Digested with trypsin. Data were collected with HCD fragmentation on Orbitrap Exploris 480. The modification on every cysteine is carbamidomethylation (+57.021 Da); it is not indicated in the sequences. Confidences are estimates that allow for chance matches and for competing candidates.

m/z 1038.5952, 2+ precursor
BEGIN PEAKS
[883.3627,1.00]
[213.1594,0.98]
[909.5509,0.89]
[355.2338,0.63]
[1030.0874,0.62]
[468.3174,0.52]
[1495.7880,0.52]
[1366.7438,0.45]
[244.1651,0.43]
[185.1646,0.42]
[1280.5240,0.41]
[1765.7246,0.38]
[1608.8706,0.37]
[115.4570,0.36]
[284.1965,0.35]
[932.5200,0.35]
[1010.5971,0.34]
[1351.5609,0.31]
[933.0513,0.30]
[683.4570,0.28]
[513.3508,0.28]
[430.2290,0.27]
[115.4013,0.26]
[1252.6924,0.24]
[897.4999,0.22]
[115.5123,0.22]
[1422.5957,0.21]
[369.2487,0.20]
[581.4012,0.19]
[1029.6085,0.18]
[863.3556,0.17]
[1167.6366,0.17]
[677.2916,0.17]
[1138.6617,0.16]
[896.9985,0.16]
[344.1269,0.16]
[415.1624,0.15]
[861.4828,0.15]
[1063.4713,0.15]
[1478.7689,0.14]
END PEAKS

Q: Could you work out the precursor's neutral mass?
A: That works out to 2075.176 Da: (m/z − 1.00728) × 2.

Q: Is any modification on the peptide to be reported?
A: No, there is none to report.

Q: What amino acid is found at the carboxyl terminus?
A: Lysine, symbol K.

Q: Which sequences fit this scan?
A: IVAALLENNQTPEGIRIPK (confident, 99%)

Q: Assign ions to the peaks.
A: 185.1646 -> a(2)+, 213.1594 -> b(2)+, 244.1651 -> y(2)+, 284.1965 -> b(3)+, 355.2338 -> b(4)+, 369.2487 -> int(AALL), 468.3174 -> b(5)+, 513.3508 -> y(4)+, 581.4012 -> b(6)+, 683.4570 -> y(6)+, 861.4828 -> y(15)++, 896.9985 -> y(16)++, 897.4999 -> y(16)++ 13C, 909.5509 -> y(8)+, 932.5200 -> y(17)++, 1010.5971 -> y(9)+, 1030.0874 -> p-NH3++, 1138.6617 -> y(10)+, 1167.6366 -> b(11)+, 1252.6924 -> y(11)+, 1366.7438 -> y(12)+, 1478.7689 -> y(13)-NH3+, 1495.7880 -> y(13)+, 1608.8706 -> y(14)+
Probable co-eluting peptide: VLVPDMAAGCSLADSCPADK [z=2] - 430.2290 -> y(4)+, 677.2916 -> y(6)+, 863.3556 -> y(8)+, 1063.4713 -> y(10)+, 1280.5240 -> y(12)+, 1351.5609 -> y(13)+, 1422.5957 -> y(14)+, 1765.7246 -> y(17)+